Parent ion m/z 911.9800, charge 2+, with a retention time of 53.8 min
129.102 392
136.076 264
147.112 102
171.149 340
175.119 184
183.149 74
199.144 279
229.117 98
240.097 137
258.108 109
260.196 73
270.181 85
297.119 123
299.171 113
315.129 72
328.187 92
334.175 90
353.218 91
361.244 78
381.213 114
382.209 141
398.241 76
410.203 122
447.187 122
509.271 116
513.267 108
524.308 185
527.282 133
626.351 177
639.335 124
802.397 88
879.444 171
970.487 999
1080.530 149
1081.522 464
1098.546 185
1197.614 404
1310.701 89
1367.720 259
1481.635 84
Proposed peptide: VVEQGLVQPAYDYTLK
Confidence: 0.99
Other contenders: none close
Modifications: none | Monoisotopic mass: 1821.9513 Da | Share of listed intensity explained: 81% | Bond coverage: 13 of 15 | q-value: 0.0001 | Order not fixed by the main ion series: P9-A10
Annotated peaks: 129.10 y1-H2O, 136.08 imm. Y, 147.11 y1, 171.15 a2, 199.14 b2, 229.12 internal-VE, 240.10 internal-EQ-H2O, 258.11 internal-EQ, 260.20 y2, 270.18 internal-GLV, 297.12 internal-EQG-H2O, 299.17 internal-QGL, 315.13 internal-EQG, 328.19 b3, 361.24 y3, 398.24 internal-QGLV, 447.19 internal-PAYD, 513.27 b5, 524.31 y4, 626.35 b6, 639.34 y5, 802.40 y6, 970.49 y8, 1080.53 y9-H2O, 1081.52 y9-NH3, 1098.55 y9, 1197.61 y10, 1310.70 y11, 1367.72 y12

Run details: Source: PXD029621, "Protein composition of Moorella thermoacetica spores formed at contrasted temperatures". The sample was prepared from Moorella thermoacetica ATCC 39073. Conditions of this sample: strain: ATCC 39073; material: spores; treatment: sporulation at 55 °C; medium: meat liver agar; extract: total spore protein extract. Protease used: trypsin. These are HCD spectra acquired on Exactive Plus.